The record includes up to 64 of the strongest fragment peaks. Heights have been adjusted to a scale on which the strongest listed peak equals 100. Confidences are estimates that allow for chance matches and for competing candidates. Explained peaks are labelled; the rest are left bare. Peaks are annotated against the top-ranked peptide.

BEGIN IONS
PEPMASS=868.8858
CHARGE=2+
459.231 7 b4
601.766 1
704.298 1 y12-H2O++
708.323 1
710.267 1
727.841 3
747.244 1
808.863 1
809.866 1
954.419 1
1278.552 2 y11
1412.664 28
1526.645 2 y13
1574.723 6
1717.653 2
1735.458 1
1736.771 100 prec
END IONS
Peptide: IPTM[+15.9949]GC[+57.0215]LDLPGEDM[+15.9949]R (confidence 60%)
Observed mass: 1735.757 Da

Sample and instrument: The sample material stems from Homo sapiens. The proteins were cleaved with trypsin. Run on timsTOF Pro. The software merged each recognised isotope cluster into one peak at charge 1.